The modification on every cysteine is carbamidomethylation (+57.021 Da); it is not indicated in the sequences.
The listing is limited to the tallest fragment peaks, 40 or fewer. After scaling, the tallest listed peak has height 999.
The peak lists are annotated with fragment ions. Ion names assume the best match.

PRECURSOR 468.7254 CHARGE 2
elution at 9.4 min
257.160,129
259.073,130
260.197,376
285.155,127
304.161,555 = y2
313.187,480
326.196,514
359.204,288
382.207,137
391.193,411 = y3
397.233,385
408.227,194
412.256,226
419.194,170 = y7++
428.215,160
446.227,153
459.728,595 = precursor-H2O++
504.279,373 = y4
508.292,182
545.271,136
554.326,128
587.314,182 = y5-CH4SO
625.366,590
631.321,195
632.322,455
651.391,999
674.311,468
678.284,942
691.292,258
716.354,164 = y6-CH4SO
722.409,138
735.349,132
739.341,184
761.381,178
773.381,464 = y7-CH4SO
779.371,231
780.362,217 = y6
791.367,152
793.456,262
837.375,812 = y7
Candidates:
1. VGEM(ox)ISER (99%)
Chemical formula: C37H65N11O15S; Precursor mass error: -2.1 ppm; Matched intensity: 31%; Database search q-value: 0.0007; From protein: Elongation factor Ts (tsf, Q1D1I0); Species: Myxococcus xanthus; Order not shown by the fragments: E3-M4, E7-R8

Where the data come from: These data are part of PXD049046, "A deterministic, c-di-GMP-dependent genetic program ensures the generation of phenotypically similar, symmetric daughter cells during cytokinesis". Source organism: Myxococcus xanthus. Sample details: material: cells; treatment: biotin 100 µM and cephalexin 35 µg/ml; time: 4 h; medium: 1% CTT liquid medium; extract: streptavidin enrichment of biotinylated proteins, on-bead tryptic digest. For digestion, trypsin was used. Fragment spectra were generated by HCD and measured on Orbitrap Exploris 480.